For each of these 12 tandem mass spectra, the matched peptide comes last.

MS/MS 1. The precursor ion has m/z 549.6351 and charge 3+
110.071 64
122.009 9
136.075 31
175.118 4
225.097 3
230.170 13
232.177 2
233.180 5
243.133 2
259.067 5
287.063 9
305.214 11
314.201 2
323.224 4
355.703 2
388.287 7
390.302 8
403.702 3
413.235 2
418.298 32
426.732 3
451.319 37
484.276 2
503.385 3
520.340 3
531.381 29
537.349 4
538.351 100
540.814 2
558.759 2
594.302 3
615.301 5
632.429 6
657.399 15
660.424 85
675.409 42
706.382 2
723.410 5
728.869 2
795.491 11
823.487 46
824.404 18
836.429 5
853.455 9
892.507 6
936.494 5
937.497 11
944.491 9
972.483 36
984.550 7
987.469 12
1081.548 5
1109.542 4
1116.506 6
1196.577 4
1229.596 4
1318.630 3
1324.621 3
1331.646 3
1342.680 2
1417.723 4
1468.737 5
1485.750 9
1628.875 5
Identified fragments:
m/z 451.319: y1
m/z 538.351: y2
m/z 675.409: y3
m/z 824.404: y4
m/z 987.469: y5
m/z 1116.506: y6
m/z 558.759: y6++
m/z 1229.596: y7
m/z 615.301: y7++
m/z 418.298: b1
m/z 531.381: b2
m/z 660.424: b3
m/z 823.487: b4
m/z 972.483: b5
m/z 1109.542: b6
m/z 1196.577: b7
m/z 520.340: y2-H2O
m/z 657.399: y3-H2O
m/z 403.702: y4-H2O++
m/z 390.302: a1
m/z 503.385: a2
m/z 632.429: a3
m/z 795.491: a4
m/z 944.491: a5
m/z 1081.548: a6
m/z 225.097: internal HS
m/z 243.133: internal IE
m/z 259.067: internal C[+45.9877]H-CO
m/z 287.063: internal C[+45.9877]H
m/z 110.071: imm H
m/z 136.075: imm Y
m/z 305.214: cleaved tag
Candidate: [+304.2071]-LIEYC[+45.9877]HSK[+304.2071]
Probability: 0.90

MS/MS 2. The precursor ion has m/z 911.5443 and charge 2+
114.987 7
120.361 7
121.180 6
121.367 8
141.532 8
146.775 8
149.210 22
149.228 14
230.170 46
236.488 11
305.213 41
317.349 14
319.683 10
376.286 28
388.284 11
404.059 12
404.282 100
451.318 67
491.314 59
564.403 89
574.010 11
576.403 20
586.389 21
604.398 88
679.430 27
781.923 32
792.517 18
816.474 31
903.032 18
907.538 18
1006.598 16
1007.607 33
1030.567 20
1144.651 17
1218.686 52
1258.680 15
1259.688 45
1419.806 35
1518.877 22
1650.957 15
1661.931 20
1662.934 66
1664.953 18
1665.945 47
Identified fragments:
m/z 451.318: y1
m/z 564.403: y2
m/z 679.430: y3
m/z 792.517: y4
m/z 907.538: y5
m/z 1006.598: y6
m/z 1218.686: y8
m/z 404.282: b1
m/z 491.314: b2
m/z 604.398: b3
m/z 816.474: b5
m/z 1030.567: b7
m/z 1258.680: b9
m/z 586.389: b3-H2O
m/z 376.286: a1
m/z 576.403: a3
m/z 903.032: prec-NH3++
m/z 305.213: cleaved tag
Candidate: [+304.2071]-VSLPDVDLDLK[+304.2071]
Probability: 0.99

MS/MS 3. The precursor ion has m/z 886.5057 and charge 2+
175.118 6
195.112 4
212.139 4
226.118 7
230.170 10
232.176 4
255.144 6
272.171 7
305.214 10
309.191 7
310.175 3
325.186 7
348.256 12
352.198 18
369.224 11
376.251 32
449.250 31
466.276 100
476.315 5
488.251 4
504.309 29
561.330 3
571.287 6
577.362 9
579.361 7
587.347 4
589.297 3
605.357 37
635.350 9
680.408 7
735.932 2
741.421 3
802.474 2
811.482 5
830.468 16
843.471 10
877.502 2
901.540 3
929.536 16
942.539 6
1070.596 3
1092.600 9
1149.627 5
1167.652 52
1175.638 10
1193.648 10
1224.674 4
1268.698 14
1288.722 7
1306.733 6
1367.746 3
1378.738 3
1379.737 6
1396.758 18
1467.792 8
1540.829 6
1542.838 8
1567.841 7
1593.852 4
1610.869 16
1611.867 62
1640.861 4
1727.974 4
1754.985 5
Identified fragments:
m/z 175.118: y1
m/z 272.171: y2
m/z 369.224: y3
m/z 466.276: y4
m/z 579.361: y5
m/z 680.408: y6
m/z 843.471: y7
m/z 942.539: y8
m/z 1070.596: y9
m/z 1167.652: y10
m/z 1268.698: y11
m/z 1396.758: y12
m/z 376.251: b1
m/z 504.309: b2
m/z 605.357: b3
m/z 830.468: b5
m/z 929.536: b6
m/z 1092.600: b7
m/z 1193.648: b8
m/z 1306.733: b9
m/z 255.144: y2-NH3
m/z 352.198: y3-NH3
m/z 449.250: y4-NH3
m/z 1378.738: y12-H2O
m/z 1379.737: y12-NH3
m/z 587.347: b3-H2O
m/z 1175.638: b8-H2O
m/z 1288.722: b9-H2O
m/z 348.256: a1
m/z 476.315: a2
m/z 577.362: a3
m/z 802.474: a5
m/z 901.540: a6
m/z 877.502: prec-H2O++
m/z 195.112: internal PP
m/z 226.118: internal PQ
m/z 325.186: internal PQV
m/z 488.251: internal PQVY
m/z 589.297: internal PQVYT
m/z 305.214: cleaved tag
Candidate: [+304.2071]-AQTPQVYTIPPPR
Probability: 0.99

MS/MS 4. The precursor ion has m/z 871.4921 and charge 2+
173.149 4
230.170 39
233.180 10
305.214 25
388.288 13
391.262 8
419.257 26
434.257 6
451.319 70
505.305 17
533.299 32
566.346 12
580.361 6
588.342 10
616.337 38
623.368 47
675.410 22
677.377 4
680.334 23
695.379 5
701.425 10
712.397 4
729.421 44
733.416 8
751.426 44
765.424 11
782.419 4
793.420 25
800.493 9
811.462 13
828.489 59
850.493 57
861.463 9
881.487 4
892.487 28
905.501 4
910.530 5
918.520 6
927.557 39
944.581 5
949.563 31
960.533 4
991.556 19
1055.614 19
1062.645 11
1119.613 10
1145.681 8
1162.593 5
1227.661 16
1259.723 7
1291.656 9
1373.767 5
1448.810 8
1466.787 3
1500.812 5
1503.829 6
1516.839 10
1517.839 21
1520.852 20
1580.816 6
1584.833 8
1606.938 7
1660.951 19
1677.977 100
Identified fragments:
m/z 451.319: y1
m/z 566.346: y2
m/z 623.368: y3
m/z 751.426: y4
m/z 850.493: y5
m/z 949.563: y6
m/z 1062.645: y7
m/z 419.257: b1
m/z 533.299: b2
m/z 680.334: b3
m/z 793.420: b4
m/z 892.487: b5
m/z 991.556: b6
m/z 1119.613: b7
m/z 1291.656: b9
m/z 733.416: y4-H2O
m/z 1145.681: y8-CH4SO
m/z 1259.723: y9-CH4SO
m/z 616.337: b3-CH4SO
m/z 729.421: b4-CH4SO
m/z 828.489: b5-CH4SO
m/z 927.557: b6-CH4SO
m/z 1055.614: b7-CH4SO
m/z 1227.661: b9-CH4SO
m/z 391.262: a1
m/z 505.305: a2
m/z 765.424: a4
m/z 305.214: cleaved tag
Candidate: [+304.2071]-NNM[+15.9949]IVVQGDK[+304.2071]
Probability: 0.99

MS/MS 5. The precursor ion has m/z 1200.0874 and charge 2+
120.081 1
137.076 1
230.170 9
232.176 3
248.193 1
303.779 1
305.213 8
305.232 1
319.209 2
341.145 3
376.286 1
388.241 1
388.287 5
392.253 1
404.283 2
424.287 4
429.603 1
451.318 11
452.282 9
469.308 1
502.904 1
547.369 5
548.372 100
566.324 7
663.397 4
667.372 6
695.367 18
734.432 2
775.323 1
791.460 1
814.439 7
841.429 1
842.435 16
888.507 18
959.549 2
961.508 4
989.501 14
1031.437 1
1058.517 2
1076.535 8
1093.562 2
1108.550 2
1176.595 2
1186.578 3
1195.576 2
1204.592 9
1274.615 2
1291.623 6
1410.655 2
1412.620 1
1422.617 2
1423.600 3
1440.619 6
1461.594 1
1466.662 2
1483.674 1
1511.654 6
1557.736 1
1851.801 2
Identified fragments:
m/z 451.318: y1
m/z 548.372: y2
m/z 663.397: y3
m/z 734.432: y4
m/z 791.460: y5
m/z 888.507: y6
m/z 959.549: y7
m/z 1108.550: y8
m/z 1195.576: y9
m/z 1410.655: y11
m/z 1557.736: y12
m/z 452.282: b1
m/z 566.324: b2
m/z 695.367: b3
m/z 842.435: b4
m/z 989.501: b5
m/z 1076.535: b6
m/z 1204.592: b7
m/z 1291.623: b8
m/z 1440.619: b9
m/z 1511.654: b10
m/z 1851.801: b14
m/z 1058.517: b6-H2O
m/z 1186.578: b7-H2O
m/z 1422.617: b9-H2O
m/z 1423.600: b9-NH3
m/z 424.287: a1
m/z 667.372: a3
m/z 814.439: a4
m/z 961.508: a5
m/z 1176.595: a7
m/z 1412.620: a9
m/z 341.145: internal PGAD
m/z 120.081: imm F
m/z 305.213: cleaved tag
Candidate: [+304.2071]-FNEFFSQSC[+45.9877]APGADPK[+304.2071]
Probability: 0.90

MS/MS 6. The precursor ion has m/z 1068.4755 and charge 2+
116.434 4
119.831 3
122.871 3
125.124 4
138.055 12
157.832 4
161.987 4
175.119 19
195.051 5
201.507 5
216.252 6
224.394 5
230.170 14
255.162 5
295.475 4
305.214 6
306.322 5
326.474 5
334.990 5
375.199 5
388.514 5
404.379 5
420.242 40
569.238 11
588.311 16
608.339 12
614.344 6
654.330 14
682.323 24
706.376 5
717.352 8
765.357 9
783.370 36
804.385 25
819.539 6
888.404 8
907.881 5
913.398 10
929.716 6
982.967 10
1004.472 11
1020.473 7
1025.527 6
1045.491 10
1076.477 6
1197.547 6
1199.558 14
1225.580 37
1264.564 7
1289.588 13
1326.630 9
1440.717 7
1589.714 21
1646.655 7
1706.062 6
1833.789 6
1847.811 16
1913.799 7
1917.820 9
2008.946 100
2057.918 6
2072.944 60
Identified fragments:
m/z 175.119: y1
m/z 375.199: y3
m/z 588.311: y5
m/z 717.352: y6
m/z 804.385: y7
m/z 420.242: b1
m/z 569.238: b2
m/z 682.323: b3
m/z 783.370: b4
m/z 888.404: y8-NH3
m/z 1045.491: y10-CH4SO
m/z 765.357: b4-H2O
m/z 654.330: a3
m/z 305.214: cleaved tag
Candidate: [+304.2071]-DC[+45.9877]LTPM[+15.9949]GM[+15.9949]TSENVAER
Probability: 0.90

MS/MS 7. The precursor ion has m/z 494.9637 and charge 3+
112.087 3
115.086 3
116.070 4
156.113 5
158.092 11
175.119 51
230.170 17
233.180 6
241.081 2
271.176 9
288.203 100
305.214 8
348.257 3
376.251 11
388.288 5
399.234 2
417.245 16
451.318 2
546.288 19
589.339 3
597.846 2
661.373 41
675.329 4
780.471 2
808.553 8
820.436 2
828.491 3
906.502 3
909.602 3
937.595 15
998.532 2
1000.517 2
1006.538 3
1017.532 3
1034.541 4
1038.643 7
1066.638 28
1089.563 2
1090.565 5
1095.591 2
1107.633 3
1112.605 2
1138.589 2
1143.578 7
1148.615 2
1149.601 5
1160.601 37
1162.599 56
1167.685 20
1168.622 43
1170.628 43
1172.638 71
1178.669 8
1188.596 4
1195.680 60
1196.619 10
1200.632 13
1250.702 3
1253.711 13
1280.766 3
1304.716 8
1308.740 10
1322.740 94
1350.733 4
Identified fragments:
m/z 175.119: y1
m/z 288.203: y2
m/z 417.245: y3
m/z 546.288: y4
m/z 675.329: y5
m/z 1107.633: y6
m/z 376.251: b1
m/z 808.553: b2
m/z 937.595: b3
m/z 1066.638: b4
m/z 1195.680: b5
m/z 158.092: y1-NH3
m/z 271.176: y2-NH3
m/z 399.234: y3-H2O
m/z 589.339: b5-H2O++
m/z 348.257: a1
m/z 909.602: a3
m/z 1038.643: a4
m/z 1167.685: a5
m/z 820.436: internal K[+304.2071]EEE
m/z 112.087: imm R-NH3
m/z 305.214: cleaved tag
Candidate: [+304.2071]-AK[+304.2071]EEELR
Probability: 0.99

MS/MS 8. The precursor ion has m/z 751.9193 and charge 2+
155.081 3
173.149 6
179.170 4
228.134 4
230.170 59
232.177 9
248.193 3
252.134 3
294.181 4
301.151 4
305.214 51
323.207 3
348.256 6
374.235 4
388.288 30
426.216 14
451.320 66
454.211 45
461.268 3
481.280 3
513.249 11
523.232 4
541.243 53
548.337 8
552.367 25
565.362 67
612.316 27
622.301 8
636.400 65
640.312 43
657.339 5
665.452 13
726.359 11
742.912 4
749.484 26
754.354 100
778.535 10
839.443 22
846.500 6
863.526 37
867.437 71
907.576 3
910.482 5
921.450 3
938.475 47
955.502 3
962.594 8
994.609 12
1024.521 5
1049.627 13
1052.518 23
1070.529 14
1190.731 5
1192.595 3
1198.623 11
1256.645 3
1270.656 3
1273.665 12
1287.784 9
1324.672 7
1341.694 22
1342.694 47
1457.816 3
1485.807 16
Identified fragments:
m/z 451.320: y1
m/z 565.362: y2
m/z 636.400: y3
m/z 749.484: y4
m/z 863.526: y5
m/z 962.594: y6
m/z 1049.627: y7
m/z 454.211: b1
m/z 541.243: b2
m/z 640.312: b3
m/z 754.354: b4
m/z 867.437: b5
m/z 938.475: b6
m/z 1052.518: b7
m/z 548.337: y2-NH3
m/z 846.500: y5-NH3
m/z 523.232: b2-H2O
m/z 622.301: b3-H2O
m/z 921.450: b6-NH3
m/z 426.216: a1
m/z 513.249: a2
m/z 612.316: a3
m/z 726.359: a4
m/z 839.443: a5
m/z 910.482: a6
m/z 1024.521: a7
m/z 742.912: prec-H2O++
m/z 228.134: internal NL
m/z 301.151: internal SVN
m/z 305.214: cleaved tag
Candidate: [+304.2071]-C[+45.9877]SVNLANK[+304.2071]
Probability: 0.90

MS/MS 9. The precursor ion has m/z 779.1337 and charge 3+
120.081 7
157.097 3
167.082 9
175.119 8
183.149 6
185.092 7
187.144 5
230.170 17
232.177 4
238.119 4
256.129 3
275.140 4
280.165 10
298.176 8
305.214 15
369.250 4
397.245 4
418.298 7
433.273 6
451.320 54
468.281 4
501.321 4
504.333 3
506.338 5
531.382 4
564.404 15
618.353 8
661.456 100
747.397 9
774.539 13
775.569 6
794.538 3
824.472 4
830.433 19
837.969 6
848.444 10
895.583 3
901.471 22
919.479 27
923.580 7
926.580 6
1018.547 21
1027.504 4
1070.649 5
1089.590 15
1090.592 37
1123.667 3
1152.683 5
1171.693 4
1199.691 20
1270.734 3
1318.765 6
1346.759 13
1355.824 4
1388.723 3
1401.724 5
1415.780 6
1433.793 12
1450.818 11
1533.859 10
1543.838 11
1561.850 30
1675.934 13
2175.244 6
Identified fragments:
m/z 451.320: y1
m/z 564.404: y2
m/z 661.456: y3
m/z 774.539: y4
m/z 794.538: b2
m/z 923.580: b3
m/z 1070.649: b4
m/z 1199.691: b5
m/z 1346.759: b6
m/z 1433.793: b7
m/z 1561.850: b8
m/z 837.969: b9++
m/z 1415.780: b7-H2O
m/z 1543.838: b8-H2O
m/z 895.583: a3
m/z 1171.693: a5
m/z 1318.765: a6
m/z 1533.859: a8
m/z 120.081: imm F
m/z 305.214: cleaved tag
Candidate: [+304.2071]-GK[+304.2071]EFEFSQLPLK[+304.2071]
Probability: 0.99

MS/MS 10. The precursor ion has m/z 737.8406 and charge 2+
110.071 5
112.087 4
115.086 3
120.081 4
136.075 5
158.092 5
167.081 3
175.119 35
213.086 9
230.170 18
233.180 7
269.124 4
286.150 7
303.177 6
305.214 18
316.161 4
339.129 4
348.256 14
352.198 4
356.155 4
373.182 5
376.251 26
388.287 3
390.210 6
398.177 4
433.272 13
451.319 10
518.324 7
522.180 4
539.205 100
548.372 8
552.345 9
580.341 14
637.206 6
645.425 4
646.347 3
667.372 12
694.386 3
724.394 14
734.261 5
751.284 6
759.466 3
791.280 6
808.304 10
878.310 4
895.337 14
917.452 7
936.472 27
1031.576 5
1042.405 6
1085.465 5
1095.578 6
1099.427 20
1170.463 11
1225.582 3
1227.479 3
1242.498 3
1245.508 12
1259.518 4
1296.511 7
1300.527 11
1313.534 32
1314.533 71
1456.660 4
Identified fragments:
m/z 175.119: y1
m/z 303.177: y2
m/z 390.210: y3
m/z 539.205: y4
m/z 751.284: y6
m/z 808.304: y7
m/z 895.337: y8
m/z 1042.405: y9
m/z 1099.427: y10
m/z 376.251: b1
m/z 433.272: b2
m/z 580.341: b3
m/z 667.372: b4
m/z 724.394: b5
m/z 936.472: b7
m/z 1085.465: b8
m/z 158.092: y1-NH3
m/z 286.150: y2-NH3
m/z 373.182: y3-NH3
m/z 522.180: y4-NH3
m/z 637.206: y5-NH3
m/z 734.261: y6-NH3
m/z 791.280: y7-NH3
m/z 878.310: y8-NH3
m/z 348.256: a1
m/z 552.345: a3
m/z 213.086: internal PD
m/z 112.087: imm R-NH3
m/z 120.081: imm F
m/z 305.214: cleaved tag
Candidate: [+304.2071]-AGFSGPDC[+45.9877]SQR
Probability: 0.90

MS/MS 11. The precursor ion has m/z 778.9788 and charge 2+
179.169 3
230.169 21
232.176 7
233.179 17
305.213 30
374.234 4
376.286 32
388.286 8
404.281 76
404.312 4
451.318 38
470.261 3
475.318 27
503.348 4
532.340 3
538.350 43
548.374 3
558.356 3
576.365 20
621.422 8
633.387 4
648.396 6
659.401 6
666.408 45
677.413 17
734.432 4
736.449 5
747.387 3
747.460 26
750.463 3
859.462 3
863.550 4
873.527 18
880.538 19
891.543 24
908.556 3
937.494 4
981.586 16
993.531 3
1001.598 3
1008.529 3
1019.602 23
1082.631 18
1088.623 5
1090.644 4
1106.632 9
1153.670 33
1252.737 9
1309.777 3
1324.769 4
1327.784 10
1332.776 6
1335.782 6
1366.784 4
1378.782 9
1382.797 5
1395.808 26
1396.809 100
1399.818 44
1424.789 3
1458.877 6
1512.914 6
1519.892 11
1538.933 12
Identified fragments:
m/z 451.318: y1
m/z 538.350: y2
m/z 666.408: y3
m/z 880.538: y5
m/z 981.586: y6
m/z 1082.631: y7
m/z 1153.670: y8
m/z 404.281: b1
m/z 475.318: b2
m/z 576.365: b3
m/z 677.413: b4
m/z 891.543: b6
m/z 1019.602: b7
m/z 1106.632: b8
m/z 648.396: y3-H2O
m/z 558.356: b3-H2O
m/z 659.401: b4-H2O
m/z 873.527: b6-H2O
m/z 1001.598: b7-H2O
m/z 1088.623: b8-H2O
m/z 376.286: a1
m/z 548.374: a3
m/z 863.550: a6
m/z 305.213: cleaved tag
Candidate: [+304.2071]-VATTTIQSK[+304.2071]
Probability: 0.99

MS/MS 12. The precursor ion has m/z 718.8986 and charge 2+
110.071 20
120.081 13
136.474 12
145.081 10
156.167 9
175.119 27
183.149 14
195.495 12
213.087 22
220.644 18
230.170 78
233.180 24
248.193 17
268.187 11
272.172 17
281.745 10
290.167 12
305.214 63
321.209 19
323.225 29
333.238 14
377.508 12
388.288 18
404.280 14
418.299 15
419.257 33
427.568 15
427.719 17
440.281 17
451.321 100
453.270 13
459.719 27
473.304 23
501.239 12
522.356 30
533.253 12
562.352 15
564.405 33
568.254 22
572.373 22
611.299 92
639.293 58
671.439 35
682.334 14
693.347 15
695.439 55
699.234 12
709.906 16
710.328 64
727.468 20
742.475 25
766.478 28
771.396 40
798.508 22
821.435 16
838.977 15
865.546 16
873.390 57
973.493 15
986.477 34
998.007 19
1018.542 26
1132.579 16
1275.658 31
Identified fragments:
m/z 451.321: y1
m/z 564.405: y2
m/z 727.468: y3
m/z 798.508: y4
m/z 1018.542: y6
m/z 419.257: b1
m/z 568.254: b2
m/z 639.293: b3
m/z 710.328: b4
m/z 873.390: b5
m/z 986.477: b6
m/z 611.299: a3
m/z 682.334: a4
m/z 305.214: cleaved tag
Candidate: [+304.2071]-NC[+45.9877]AAYLK[+304.2071]
Probability: 0.90

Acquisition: The sample under study is from Mus musculus. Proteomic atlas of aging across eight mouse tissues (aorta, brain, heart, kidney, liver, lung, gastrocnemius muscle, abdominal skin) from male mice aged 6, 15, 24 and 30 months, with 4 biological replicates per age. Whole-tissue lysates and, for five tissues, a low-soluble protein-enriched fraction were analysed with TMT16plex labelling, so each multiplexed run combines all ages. The peptides result from digestion with trypsin. What were the spectra measured on? Orbitrap Fusion Lumos.